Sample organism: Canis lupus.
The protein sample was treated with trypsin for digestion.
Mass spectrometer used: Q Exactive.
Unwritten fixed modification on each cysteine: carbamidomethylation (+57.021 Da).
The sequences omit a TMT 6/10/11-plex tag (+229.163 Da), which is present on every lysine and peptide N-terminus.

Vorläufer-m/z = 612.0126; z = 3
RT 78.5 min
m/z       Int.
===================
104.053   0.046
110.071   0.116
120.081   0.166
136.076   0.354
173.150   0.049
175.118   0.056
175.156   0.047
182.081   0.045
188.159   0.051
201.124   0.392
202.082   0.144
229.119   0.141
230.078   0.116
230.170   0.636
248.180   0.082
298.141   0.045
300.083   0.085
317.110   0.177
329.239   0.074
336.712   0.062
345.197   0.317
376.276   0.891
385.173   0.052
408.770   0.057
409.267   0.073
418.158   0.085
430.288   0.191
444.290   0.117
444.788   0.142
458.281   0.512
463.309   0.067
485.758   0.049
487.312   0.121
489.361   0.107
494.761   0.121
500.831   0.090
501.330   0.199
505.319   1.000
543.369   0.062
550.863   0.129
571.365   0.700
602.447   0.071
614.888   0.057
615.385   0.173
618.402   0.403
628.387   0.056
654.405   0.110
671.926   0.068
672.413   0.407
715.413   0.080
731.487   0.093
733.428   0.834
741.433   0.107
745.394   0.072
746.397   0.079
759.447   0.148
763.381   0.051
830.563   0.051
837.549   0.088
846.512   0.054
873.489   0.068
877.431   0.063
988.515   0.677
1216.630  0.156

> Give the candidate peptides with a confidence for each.
DILTSNDIDIEK
Certainty: secure, 99%

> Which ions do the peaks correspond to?
376.276 -> y(1); 505.319 -> y(2); 618.402 -> y(3); 733.428 -> y(4); 846.512 -> y(5); 345.197 -> b(1); 458.281 -> b(2); 571.365 -> b(3); 672.413 -> b(4); 759.447 -> b(5); 873.489 -> b(6); 988.515 -> b(7); 1216.630 -> b(9); 487.312 -> y(2)-H2O; 715.413 -> y(4)-H2O; 654.405 -> b(4)-H2O; 741.433 -> b(5)-H2O; 430.288 -> a(2); 543.369 -> a(3); 201.124 -> internal DI-CO; 202.082 -> internal SN; 229.119 -> internal DI; 230.078 -> internal ND; 317.110 -> internal SND; 418.158 -> internal TSND; 230.170 -> intact tag

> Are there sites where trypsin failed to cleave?
None were missed.